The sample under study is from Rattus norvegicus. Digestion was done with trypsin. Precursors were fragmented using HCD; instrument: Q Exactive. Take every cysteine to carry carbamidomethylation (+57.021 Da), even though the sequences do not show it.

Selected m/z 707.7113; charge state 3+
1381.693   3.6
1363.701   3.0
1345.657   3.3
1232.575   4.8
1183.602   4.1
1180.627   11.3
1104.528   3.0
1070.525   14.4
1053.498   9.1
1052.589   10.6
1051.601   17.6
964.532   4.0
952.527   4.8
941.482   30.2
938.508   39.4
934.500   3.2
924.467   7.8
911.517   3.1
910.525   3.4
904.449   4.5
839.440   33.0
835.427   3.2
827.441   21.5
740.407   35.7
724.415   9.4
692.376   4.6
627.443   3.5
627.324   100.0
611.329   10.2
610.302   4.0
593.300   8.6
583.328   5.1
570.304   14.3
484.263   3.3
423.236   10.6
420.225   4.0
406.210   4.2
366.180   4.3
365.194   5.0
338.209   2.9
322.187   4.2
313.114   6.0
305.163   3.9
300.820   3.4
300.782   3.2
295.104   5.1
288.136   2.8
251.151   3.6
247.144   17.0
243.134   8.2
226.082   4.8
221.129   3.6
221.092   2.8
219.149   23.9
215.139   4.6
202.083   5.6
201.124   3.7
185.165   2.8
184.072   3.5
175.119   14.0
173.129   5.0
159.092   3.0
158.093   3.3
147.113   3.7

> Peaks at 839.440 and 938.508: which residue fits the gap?
The two peaks differ by 99.068; this matches valine (V), residue mass 99.068.

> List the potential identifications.
VFVQHIDVLENSLGFTFR, 99%

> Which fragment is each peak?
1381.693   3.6 unknown
1363.701   3.0 b12-H2O
1345.657   3.3 unknown
1232.575   4.8 unknown
1183.602   4.1 y10
1180.627   11.3 b10
1104.528   3.0 unknown
1070.525   14.4 y9
1053.498   9.1 y9-NH3
1052.589   10.6 unknown
1051.601   17.6 b9
964.532   4.0 unknown
952.527   4.8 unknown
941.482   30.2 y8
938.508   39.4 b8
934.500   3.2 unknown
924.467   7.8 y8-NH3
911.517   3.1 unknown
910.525   3.4 unknown
904.449   4.5 unknown
839.440   33.0 b7
835.427   3.2 unknown
827.441   21.5 y7
740.407   35.7 y6
724.415   9.4 b6
692.376   4.6 unknown
627.443   3.5 unknown
627.324   100.0 y5
611.329   10.2 b5
610.302   4.0 y5-NH3
593.300   8.6 unknown
583.328   5.1 unknown
570.304   14.3 y4
484.263   3.3 unknown
423.236   10.6 y3
420.225   4.0 b7^2+
406.210   4.2 y3-NH3
366.180   4.3 int HID
365.194   5.0 int VQH
338.209   2.9 unknown
322.187   4.2 y2
313.114   6.0 unknown
305.163   3.9 y2-NH3
300.820   3.4 unknown
300.782   3.2 unknown
295.104   5.1 unknown
288.136   2.8 unknown
251.151   3.6 int HI
247.144   17.0 b2
243.134   8.2 int LE
226.082   4.8 unknown
221.129   3.6 unknown
221.092   2.8 unknown
219.149   23.9 a2
215.139   4.6 int LE-CO
202.083   5.6 int NS
201.124   3.7 int SL
185.165   2.8 unknown
184.072   3.5 int NS-H2O
175.119   14.0 y1
173.129   5.0 int SL-CO
159.092   3.0 unknown
158.093   3.3 y1-NH3
147.113   3.7 unknown
Likely also present: YGITWGVLGAAEFCLHTAR (3+, m/z 708.02): b2 221.092, y4 484.263, y7 904.449, y9 1104.528, y11 1232.575